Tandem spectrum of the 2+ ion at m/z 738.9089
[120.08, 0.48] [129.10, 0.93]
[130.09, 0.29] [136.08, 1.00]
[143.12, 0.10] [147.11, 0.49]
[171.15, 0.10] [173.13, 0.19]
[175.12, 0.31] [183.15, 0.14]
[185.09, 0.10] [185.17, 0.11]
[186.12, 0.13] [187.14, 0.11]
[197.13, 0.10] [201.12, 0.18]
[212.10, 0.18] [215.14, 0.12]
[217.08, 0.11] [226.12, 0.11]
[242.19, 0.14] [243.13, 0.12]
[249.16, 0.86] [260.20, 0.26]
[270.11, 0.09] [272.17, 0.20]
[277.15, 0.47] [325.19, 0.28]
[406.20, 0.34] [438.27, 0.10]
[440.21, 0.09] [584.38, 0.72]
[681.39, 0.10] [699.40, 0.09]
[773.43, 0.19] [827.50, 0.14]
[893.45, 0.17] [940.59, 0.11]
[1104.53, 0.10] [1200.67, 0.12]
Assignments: 147.11 y(1) +K; 260.20 y(2) +I; 584.38 y(5) +PNI; 699.40 y(6) +D; 827.50 y(7) +K; 940.59 y(8) +L; 1200.67 y(10) +EM; 277.15 b(2) +YL; 406.20 b(3) +E; 893.45 b(7); 1104.53 b(9) +PN; 129.10 y(1)-H2O; 130.09 y(1)-NH3; 242.19 y(2)-H2O; 681.39 y(6)-H2O; 249.16 a(2); 212.10 internal PN; 215.14 internal LE-CO; 243.13 internal LE; 325.19 internal PNI; 438.27 internal PNII; 440.21 internal DPNI; 136.08 imm Y
Match: YLEMLKDPNIIK
Match probability: 99%
Calculated mass: 1475.8058 Da; Precursor mass error: -1.7 ppm; Explained intensity: 73%; Backbone bonds with an ion: 9 of 11; Protein: Glutamyl aminopeptidase (Enpep, P16406); Species: Mus musculus; Neutral mass: 1475.803 Da

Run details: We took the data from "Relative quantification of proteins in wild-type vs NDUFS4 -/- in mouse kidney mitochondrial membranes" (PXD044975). Source species: Mus musculus. The sample: material: kidney mitochondrial membranes; genotype: wild type; health: healthy; time: age 4-5 weeks. The digesting enzyme was trypsin. For these measurements the instrument was Q Exactive HF and fragmentation was done by HCD.